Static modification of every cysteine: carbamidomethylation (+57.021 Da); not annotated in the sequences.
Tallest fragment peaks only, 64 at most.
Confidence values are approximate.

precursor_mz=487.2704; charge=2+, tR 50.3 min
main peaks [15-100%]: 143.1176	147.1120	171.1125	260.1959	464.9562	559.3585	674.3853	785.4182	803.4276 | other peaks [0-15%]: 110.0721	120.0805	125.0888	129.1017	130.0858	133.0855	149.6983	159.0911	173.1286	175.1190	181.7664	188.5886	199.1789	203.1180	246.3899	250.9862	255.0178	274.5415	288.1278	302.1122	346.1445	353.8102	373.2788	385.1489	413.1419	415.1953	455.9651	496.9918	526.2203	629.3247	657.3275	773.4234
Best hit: GLEN[Deamidated]WLLK [0.99]
Modified residues: deamidation on N4; Formula: C46H72N10O13; Monoisotopic mass: 972.5280 Da; Bond coverage: 6 of 7; Source protein: Nuclear receptor coactivator 4 (NCOA4, Q13772); Protein positions: 256-263; Organism: Homo sapiens; Precursor neutral mass: 972.526 Da; Order not fixed by the main ion series: G1-L2
Explained peaks: 129.1017: y_1-H2O; 130.0858: y_1-NH3; 143.1176: a_2; 147.1120: y_1; 159.0911: imm W; 171.1125: b_2; 260.1959: y_2; 302.1122: internal N[Deamidated]W; 373.2788: y_3; 415.1953: internal N[Deamidated]WL; 559.3585: y_4; 674.3853: y_5; 785.4182: y_6-H2O; 803.4276: y_6

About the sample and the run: The origin of the sample is Homo sapiens. Protease for the digest: trypsin. Fragmentation was done with HCD.